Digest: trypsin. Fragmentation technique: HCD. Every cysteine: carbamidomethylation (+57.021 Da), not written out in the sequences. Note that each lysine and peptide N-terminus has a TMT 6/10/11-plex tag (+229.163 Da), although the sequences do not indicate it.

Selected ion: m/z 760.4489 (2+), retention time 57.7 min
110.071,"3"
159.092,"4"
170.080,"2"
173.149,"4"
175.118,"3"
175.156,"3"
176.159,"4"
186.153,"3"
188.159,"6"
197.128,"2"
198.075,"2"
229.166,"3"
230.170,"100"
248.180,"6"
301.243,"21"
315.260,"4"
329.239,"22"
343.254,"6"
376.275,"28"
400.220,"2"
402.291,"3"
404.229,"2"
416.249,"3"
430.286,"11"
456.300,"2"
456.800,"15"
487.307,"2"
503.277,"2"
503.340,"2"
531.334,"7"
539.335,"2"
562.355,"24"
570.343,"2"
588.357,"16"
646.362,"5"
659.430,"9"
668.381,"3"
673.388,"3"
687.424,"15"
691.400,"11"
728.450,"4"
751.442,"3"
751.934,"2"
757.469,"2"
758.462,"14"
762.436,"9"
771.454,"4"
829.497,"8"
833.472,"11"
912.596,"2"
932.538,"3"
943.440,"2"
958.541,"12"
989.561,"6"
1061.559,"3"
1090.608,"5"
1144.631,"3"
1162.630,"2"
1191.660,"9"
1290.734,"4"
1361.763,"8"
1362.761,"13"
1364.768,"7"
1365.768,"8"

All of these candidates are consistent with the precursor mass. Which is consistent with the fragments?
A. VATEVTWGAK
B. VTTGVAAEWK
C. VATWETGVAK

B (VTTGVAAEWK). Ion matches (b and y): 4 for A, 18 for B and 4 for C.

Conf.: 99%
Interpreted peaks: imm(W) at 159.092, intact tag at 230.170, a1 at 301.243, b1 at 329.239, y1 at 376.275, a2 at 402.291, b2 at 430.286, a3 at 503.340, b3 at 531.334, y2 at 562.355, b4-H2O at 570.343, b4 at 588.357, a5 at 659.430, y3-H2O at 673.388, b5 at 687.424, y3 at 691.400, precursor-H2O²⁺ at 751.442, precursor-NH3²⁺ at 751.934, b6 at 758.462, y4 at 762.436, b7 at 829.497, y5 at 833.472, y6 at 932.538, b8 at 958.541, y7 at 989.561, y8 at 1090.608, b9 at 1144.631, y9 at 1191.660